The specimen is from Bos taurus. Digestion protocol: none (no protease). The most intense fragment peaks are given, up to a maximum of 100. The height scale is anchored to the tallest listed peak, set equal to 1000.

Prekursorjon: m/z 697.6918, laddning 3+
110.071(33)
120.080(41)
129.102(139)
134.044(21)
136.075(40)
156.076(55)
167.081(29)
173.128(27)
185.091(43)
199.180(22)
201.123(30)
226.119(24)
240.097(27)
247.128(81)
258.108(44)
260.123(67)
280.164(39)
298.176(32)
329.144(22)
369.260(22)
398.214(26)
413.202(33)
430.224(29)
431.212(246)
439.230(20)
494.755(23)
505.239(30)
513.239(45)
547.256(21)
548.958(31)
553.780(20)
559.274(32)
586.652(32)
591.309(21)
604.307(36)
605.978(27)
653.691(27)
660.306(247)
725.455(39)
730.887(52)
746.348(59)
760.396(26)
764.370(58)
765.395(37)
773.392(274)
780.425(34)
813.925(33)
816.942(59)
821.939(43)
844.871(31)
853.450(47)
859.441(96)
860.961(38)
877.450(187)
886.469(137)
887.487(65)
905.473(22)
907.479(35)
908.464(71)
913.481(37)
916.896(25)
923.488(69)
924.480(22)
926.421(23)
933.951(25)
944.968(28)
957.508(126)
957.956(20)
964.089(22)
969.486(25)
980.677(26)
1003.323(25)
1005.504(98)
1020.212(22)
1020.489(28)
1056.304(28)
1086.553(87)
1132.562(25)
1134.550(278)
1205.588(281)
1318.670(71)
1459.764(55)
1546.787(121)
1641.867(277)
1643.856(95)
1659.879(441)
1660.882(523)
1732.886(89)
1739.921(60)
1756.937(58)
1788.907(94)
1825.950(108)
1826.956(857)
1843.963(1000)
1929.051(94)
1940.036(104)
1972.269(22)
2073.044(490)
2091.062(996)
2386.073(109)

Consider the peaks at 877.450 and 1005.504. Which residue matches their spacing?
Observed difference: 128.054. Matching residue: glutamine (Q). Residue mass: 128.059.

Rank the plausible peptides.
EQQHQLIQEALIFDNKH
Estimated probability: 99%
Also possible: n/a

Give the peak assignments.
immonium H 110.071 | immonium F 120.080 | y1 156.076 | b2-H2O 240.097 | b2 258.108 | int(QEA) 329.144 | y3 398.214 | b7-H2O++ 430.224 | b7++ 439.230 | int(FDNK) 505.239 | y4 513.239 | y5 660.306 | b6 764.370 | y6 773.392 | y14++ 853.450 | b7-H2O 859.441 | b7 877.450 | y7 886.469 | y8 957.508 | b8 1005.504 | y9 1086.553 | b9 1134.550 | b10 1205.588 | b11 1318.670 | precursor 2091.062

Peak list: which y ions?
y1, y3, y4, y5, y6, y7, y8, y9 and y14.

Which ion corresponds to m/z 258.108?
The signal at m/z 258.108 corresponds to b2, namely the first 2 residues (EQ), charge 1+.

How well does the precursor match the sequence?
A theoretical m/z of 697.6921 puts the error at -0.4 ppm.

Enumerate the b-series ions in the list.
b2, b6, b7, b8, b9, b10 and b11.